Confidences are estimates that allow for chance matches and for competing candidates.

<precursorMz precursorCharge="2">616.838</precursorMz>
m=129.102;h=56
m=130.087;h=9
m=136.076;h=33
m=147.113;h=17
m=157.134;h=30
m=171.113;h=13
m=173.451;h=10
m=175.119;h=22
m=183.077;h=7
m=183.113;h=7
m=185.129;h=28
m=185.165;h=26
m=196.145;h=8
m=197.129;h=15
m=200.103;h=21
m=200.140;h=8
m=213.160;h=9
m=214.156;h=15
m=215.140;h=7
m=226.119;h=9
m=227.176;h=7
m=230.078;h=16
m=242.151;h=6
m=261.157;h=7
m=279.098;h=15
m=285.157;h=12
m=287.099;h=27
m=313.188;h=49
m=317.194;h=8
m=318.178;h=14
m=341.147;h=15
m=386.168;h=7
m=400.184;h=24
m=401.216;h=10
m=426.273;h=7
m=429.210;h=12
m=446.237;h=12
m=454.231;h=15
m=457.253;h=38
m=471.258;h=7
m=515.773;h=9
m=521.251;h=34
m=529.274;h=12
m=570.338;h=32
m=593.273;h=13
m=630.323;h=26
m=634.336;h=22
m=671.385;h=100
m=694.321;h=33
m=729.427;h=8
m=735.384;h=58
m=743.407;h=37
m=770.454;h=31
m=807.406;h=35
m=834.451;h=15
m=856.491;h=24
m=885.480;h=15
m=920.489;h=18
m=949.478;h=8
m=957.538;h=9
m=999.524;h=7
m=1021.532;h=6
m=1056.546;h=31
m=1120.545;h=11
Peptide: IAQIITM(ox)QGNK 0.50; else IAQILTM(ox)QGNK 0.50
These differ only by I and L, which have the same mass.
Measured neutral mass: 1231.661 Da
Peaks accounted for (first sequence): y1 = 147.113, y2 = 261.157, y3 = 318.178, y4 = 446.237, y5 = 593.273, y6 = 694.321, y7 = 807.406, y8 = 920.489, b2 = 185.129, b3 = 313.188, b4 = 426.273, y1-H2O = 129.102, y1-NH3 = 130.087, y4-NH3 = 429.210, y5-CH4SO = 529.274, y6-CH4SO = 630.323, y7-CH4SO = 743.407, y8-CH4SO = 856.491, y9-H2O²⁺ = 515.773, a2 = 157.134
Apparently also in the isolation window: IGNDVTLGM(ox)AAR (2+), giving b2 = 171.113, y1 = 175.119, b3 = 285.157, y3 = 317.194, b4 = 400.184, y5 = 521.251, y6 = 634.336, y7 = 735.384, y8 = 834.451, y9 = 949.478, y11 = 1120.545

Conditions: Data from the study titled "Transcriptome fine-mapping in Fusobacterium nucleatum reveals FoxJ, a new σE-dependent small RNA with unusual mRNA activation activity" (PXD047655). Sampled organism(s): Fusobacterium nucleatum subsp. nucleatum ATCC 23726. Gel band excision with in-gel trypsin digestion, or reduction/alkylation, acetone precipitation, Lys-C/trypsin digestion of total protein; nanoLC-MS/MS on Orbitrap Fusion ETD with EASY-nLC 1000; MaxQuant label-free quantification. The sample: strain: ATCC 23726; material: cells; genome: NZ_CP028109.1. Protease for the digest: trypsin. Instrument = Orbitrap Fusion; fragmentation = HCD.